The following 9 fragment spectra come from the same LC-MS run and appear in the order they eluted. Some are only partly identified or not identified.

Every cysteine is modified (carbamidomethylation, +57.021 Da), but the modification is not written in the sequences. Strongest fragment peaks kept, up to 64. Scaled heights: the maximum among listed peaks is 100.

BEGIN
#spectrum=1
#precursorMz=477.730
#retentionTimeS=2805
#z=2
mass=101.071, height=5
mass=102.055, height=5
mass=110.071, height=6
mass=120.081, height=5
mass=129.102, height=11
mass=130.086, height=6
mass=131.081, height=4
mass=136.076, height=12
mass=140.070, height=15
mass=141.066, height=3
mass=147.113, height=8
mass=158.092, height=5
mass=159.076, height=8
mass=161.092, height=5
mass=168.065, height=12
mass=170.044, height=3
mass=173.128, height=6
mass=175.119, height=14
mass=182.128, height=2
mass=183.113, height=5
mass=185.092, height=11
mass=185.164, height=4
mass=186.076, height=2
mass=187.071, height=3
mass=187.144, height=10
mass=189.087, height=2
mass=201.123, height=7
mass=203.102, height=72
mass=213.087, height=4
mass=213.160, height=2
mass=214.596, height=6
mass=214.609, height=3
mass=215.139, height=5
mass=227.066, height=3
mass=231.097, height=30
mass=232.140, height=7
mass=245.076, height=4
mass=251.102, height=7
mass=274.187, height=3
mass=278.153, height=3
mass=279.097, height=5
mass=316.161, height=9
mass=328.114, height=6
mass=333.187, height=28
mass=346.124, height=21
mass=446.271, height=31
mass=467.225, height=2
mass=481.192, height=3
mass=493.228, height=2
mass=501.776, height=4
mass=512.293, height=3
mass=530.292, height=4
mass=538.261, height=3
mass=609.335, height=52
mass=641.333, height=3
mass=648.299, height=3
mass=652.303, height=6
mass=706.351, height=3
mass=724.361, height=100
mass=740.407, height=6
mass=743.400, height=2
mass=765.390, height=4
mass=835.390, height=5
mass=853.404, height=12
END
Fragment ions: -
Interpretation: not identified

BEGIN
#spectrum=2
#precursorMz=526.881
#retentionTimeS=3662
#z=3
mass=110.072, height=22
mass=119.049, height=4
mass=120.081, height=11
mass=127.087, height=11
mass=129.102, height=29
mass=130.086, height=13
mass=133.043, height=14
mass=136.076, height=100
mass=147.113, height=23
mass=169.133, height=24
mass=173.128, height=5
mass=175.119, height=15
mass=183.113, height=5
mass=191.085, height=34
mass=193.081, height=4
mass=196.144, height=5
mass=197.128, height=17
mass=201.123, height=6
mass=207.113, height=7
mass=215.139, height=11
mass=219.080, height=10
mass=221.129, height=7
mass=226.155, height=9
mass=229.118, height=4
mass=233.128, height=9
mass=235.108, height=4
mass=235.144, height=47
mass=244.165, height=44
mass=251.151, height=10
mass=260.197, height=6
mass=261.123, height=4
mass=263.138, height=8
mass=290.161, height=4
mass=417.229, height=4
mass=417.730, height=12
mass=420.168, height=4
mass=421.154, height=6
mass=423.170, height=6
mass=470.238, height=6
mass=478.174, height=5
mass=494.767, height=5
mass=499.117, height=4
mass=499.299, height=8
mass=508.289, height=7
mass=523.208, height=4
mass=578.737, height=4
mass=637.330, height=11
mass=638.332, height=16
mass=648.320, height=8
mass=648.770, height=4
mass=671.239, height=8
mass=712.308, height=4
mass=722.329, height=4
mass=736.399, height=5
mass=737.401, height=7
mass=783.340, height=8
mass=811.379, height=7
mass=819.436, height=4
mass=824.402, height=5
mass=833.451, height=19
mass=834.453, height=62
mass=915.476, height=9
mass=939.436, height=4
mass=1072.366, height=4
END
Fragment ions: 129.102 -> y1-H2O, 130.086 -> y1-NH3, 133.043 -> imm C(cam), 136.076 -> imm Y, 147.113 -> y1, 226.155 -> y2-H2O, 235.144 -> a2, 244.165 -> y2, 263.138 -> b2, 420.168 -> y8²⁺, 421.154 -> int(CPY), 423.170 -> b3, 478.174 -> int(CPYG), 578.737 -> y11²⁺, 671.239 -> y6
Interpretation: YVCPYGPAGCADPK and an aluminium ion in place of three protons (+23.958 Da), position not fixed by the fragments, weak, 40%

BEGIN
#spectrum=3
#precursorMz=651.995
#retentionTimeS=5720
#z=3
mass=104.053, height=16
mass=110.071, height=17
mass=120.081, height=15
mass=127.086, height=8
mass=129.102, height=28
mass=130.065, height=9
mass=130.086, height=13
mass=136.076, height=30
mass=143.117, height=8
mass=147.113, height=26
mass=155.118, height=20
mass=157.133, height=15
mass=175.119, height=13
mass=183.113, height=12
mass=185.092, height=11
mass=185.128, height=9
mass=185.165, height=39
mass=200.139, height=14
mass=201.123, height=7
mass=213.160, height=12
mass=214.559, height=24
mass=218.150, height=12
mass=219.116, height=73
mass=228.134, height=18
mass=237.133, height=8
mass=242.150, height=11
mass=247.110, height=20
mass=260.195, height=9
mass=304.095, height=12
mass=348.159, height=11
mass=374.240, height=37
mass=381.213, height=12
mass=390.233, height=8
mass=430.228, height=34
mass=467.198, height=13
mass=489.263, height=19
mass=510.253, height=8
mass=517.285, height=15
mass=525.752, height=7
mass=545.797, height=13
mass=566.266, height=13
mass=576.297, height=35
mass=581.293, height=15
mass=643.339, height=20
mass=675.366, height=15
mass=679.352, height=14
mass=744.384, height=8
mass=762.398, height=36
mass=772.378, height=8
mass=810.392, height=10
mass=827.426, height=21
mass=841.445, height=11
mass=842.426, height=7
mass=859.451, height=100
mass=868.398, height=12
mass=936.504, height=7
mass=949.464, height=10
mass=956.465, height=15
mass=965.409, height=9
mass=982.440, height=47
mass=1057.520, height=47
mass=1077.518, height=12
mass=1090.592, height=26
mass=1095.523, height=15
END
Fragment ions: 104.053 -> imm M, 110.071 -> imm H, 129.102 -> y1-H2O, 130.086 -> y1-NH3, 147.113 -> y1, 185.092 -> int(PS), 185.165 -> int(IV-CO), 200.139 -> int(NL-CO), 213.160 -> int(IV), 228.134 -> int(NL), 237.133 -> int(VH), 260.195 -> y2, 304.095 -> b3, 374.240 -> y3, 430.228 -> y8²⁺, 467.198 -> int(HTNN), 489.263 -> y4, 576.297 -> y5, 675.366 -> y6, 744.384 -> y7-H2O, 762.398 -> y7, 841.445 -> y8-H2O, 842.426 -> y8-NH3, 859.451 -> y8, 868.398 -> b8, 965.409 -> b9-NH3, 982.440 -> b9, 1077.518 -> b10-H2O, 1095.523 -> b10
Interpretation: GDMIVHTNNLPSVSN(+0.98)NLK, strong, 90%; GDMIVHTNNLPSVSNN(+0.98)LK, very weak, 5%
Theoretical neutral mass: 1952.9626 Da | Share of listed intensity explained: 53% | Residues whose order the peaks leave open: G1-M3, I4-N8

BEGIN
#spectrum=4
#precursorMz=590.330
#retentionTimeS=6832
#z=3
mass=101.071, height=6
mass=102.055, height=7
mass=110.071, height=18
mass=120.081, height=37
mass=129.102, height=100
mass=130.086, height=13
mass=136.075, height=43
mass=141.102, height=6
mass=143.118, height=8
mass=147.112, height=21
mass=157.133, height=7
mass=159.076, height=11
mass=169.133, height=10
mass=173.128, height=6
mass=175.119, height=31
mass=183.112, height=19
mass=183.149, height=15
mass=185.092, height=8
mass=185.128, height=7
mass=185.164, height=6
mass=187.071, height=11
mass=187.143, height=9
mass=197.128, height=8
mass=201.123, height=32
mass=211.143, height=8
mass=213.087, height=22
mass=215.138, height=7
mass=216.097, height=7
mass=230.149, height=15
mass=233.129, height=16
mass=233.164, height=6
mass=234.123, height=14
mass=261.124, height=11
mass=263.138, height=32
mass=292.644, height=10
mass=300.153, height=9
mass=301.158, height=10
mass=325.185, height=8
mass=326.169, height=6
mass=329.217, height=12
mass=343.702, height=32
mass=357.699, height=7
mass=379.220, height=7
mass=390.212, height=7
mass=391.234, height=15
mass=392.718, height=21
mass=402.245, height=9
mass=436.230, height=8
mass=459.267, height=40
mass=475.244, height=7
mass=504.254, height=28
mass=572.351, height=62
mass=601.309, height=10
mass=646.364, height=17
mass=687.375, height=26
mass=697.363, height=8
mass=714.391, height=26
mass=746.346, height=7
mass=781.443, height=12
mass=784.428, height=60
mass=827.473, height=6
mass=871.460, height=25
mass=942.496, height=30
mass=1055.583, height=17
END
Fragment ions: -
Interpretation: not identified

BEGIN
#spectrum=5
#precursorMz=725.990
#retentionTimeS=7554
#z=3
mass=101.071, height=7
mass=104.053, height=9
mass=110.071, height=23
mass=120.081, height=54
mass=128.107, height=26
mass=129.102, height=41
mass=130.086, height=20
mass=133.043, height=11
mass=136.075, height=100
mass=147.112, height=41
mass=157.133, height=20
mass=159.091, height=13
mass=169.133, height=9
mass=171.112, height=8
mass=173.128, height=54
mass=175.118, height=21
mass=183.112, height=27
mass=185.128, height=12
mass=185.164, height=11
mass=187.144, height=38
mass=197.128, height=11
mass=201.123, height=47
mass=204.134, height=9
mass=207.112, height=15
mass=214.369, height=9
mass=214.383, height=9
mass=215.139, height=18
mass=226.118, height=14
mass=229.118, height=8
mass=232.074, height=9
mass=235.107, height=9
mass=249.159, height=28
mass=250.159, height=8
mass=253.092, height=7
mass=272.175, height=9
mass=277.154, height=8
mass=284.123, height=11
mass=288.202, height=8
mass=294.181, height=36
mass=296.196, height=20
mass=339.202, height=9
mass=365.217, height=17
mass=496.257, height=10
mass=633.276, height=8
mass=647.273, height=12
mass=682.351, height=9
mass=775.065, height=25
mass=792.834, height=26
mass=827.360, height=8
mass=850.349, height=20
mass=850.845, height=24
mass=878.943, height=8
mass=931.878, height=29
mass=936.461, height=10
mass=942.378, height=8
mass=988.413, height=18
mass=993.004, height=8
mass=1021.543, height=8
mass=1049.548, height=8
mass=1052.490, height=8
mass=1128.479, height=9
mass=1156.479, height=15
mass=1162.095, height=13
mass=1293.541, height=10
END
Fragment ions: 104.053 -> imm M, 110.071 -> imm H, 120.081 -> imm F, 129.102 -> y1-H2O, 130.086 -> y1-NH3, 136.075 -> imm Y, 147.112 -> y1, 173.128 -> a2, 183.112 -> y3²⁺, 187.144 -> int(TL-CO), 197.128 -> int(TL-H2O), 201.123 -> b2, 207.112 -> int(SF-CO), 215.139 -> int(TL), 235.107 -> int(SF), 253.092 -> int(HD), 277.154 -> y2-NH3, 294.181 -> y2, 296.196 -> b3-H2O, 365.217 -> y3, 496.257 -> y4, 647.273 -> y11²⁺, 792.834 -> y14²⁺, 827.360 -> y7, 850.349 -> y15²⁺, 850.845 -> y15²⁺ M+1, 931.878 -> y16²⁺, 942.378 -> y8, 988.413 -> y17²⁺, 1156.479 -> y10, 1293.541 -> y11
Interpretation: VTLYDGSFHDVDS(+27.99)SEMAFK, weak, 45%; VTLYDGSFHDVDSS(+27.99)EMAFK, weak, 45%

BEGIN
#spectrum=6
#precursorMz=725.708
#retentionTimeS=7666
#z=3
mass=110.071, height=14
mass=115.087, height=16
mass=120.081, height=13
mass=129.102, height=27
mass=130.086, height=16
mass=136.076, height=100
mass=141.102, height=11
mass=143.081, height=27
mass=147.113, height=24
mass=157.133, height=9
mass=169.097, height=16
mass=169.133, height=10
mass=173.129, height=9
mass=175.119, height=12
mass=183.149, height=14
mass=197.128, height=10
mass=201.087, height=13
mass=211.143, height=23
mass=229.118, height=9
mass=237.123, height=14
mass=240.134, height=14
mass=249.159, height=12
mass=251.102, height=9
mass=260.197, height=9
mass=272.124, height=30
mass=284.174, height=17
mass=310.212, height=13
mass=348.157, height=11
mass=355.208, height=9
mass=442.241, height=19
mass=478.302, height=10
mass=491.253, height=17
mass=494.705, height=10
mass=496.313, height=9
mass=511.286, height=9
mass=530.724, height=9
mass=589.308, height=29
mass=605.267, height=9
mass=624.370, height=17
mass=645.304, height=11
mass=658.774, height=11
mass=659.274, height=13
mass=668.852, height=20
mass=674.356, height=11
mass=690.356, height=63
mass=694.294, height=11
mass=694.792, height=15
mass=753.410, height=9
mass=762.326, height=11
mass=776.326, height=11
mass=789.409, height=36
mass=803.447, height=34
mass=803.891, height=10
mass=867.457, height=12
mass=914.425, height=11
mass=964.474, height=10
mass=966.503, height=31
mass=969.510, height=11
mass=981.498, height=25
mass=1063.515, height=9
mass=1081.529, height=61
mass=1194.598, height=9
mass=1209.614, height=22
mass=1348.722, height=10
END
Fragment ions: -
Interpretation: no peptide assigned

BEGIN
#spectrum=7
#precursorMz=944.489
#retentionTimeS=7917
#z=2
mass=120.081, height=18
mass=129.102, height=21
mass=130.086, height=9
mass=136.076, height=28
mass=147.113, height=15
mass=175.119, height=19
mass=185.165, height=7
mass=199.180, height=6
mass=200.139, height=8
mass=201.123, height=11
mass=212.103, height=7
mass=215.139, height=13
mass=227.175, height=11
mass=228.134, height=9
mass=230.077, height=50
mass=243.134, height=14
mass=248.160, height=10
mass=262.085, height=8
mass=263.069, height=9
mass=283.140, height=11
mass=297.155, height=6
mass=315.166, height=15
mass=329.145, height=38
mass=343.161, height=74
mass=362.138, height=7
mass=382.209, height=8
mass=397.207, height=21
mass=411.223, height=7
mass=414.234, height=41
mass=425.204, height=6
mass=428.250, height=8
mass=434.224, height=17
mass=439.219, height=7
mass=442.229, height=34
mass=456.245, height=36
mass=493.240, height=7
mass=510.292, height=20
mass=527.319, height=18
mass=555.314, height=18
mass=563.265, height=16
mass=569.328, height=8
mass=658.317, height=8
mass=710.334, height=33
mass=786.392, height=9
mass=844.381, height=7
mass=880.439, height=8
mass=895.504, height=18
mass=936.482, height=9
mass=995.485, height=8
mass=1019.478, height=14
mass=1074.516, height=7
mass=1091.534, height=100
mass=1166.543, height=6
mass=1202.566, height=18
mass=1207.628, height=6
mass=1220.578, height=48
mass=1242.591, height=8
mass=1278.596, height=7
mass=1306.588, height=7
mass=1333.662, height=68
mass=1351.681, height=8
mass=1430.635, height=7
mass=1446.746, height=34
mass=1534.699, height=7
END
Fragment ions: 120.081 -> imm F, 129.102 -> y1-H2O, 130.086 -> y1-NH3, 147.113 -> y1, 199.180 -> int(II-CO), 200.139 -> int(NI-CO), 212.103 -> int(PN), 215.139 -> int(IE-CO), 227.175 -> int(II), 228.134 -> int(NI), 230.077 -> int(N(+0.98)N), 243.134 -> int(IE), 248.160 -> y2, 283.140 -> int(PNA), 329.145 -> b3, 343.161 -> int(N(+0.98)NI), 382.209 -> int(PNAV), 414.234 -> a4, 425.204 -> b4-NH3, 434.224 -> y4, 442.229 -> b4, 456.245 -> int(N(+0.98)NII), 527.319 -> a5, 555.314 -> b5, 563.265 -> y5, 658.317 -> int(PNAVFE), 710.334 -> y6, 880.439 -> y8, 1074.516 -> y10-NH3, 1091.534 -> y10, 1202.566 -> y11-H2O, 1220.578 -> y11, 1333.662 -> y12, 1446.746 -> y13
Interpretation: VN(+0.98)NIIIEPNAVFEGETK, strong, 85%; VNN(+0.98)IIIEPNAVFEGETK, very weak, 15%
Theoretical neutral mass: 1886.9626 Da | Share of listed intensity explained: 73% | Residues whose order the peaks leave open: V1-N3, P8-N9, A10-V11, G14-E15

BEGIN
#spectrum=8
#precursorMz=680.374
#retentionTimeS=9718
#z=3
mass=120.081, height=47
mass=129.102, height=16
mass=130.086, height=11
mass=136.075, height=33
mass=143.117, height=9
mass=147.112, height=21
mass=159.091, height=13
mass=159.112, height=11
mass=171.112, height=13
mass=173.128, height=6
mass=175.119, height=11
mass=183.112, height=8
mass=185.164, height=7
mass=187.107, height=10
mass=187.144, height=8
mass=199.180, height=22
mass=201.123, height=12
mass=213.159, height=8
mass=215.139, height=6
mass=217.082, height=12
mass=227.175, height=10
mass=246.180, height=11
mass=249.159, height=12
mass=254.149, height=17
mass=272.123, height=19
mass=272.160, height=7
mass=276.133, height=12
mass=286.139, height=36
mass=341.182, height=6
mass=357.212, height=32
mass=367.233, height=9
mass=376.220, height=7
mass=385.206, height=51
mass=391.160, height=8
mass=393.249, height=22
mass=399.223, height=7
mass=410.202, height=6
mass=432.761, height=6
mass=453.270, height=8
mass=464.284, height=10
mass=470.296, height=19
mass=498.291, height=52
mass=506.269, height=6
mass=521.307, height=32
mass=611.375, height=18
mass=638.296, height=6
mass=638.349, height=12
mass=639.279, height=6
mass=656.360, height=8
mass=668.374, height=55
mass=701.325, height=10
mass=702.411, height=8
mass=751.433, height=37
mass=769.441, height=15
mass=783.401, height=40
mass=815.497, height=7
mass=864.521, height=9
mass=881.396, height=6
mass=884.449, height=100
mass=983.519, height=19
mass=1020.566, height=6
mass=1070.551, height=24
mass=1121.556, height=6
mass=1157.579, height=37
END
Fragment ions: -
Interpretation: no peptide assigned

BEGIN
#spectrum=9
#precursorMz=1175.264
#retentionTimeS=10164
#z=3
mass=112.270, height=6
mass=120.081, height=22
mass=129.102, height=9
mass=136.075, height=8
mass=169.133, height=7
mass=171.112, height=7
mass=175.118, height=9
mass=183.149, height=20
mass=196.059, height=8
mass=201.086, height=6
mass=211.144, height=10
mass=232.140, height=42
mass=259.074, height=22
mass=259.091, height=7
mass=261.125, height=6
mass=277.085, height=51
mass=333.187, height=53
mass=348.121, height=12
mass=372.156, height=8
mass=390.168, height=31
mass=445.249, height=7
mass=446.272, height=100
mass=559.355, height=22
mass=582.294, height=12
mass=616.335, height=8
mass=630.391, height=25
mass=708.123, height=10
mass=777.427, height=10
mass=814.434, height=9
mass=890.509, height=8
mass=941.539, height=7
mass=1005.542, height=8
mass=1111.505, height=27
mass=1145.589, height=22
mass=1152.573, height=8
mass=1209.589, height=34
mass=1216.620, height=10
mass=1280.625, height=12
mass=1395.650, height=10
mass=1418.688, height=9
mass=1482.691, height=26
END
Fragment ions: 136.075 -> imm Y, 175.118 -> y1, 183.149 -> int(LP-CO), 201.086 -> int(EA), 211.144 -> int(LP), 232.140 -> y2, 259.074 -> b2-H2O, 259.091 -> int(EE), 261.125 -> int(M(+15.99)L), 277.085 -> b2, 333.187 -> y3, 372.156 -> b3-H2O, 390.168 -> b3, 446.272 -> y4, 559.355 -> y5, 582.294 -> b5-H2O, 630.391 -> y6, 814.434 -> b7, 1152.573 -> y10, 1209.589 -> y11, 1280.625 -> y12, 1395.650 -> y13, 1482.691 -> y14
Interpretation: EM(+15.99)LPILTKPLIQYGVEEASDAGMDIM(+31.99)AIITGR, very weak, 25%; EM(+15.99)LPILTKPLIQYGVEEASDAGM(+31.99)DIMAIITGR, very weak, 15%

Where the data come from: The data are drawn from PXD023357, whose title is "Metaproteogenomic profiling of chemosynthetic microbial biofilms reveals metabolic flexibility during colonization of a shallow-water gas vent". Conditions of this sample: organism: microbial mat metagenome (Epsilon- and Gammaproteobacteria); material: filamentous microbial biofilm; setting: shallow-water marine gas vent, about 3 m depth; extract: total protein, Laemmli buffer and urea, in-gel trypsin digest; method: label-free nanoLC-MS/MS, C18, Q Exactive HF, data-dependent acquisition. Proteins were subjected to digestion with trypsin.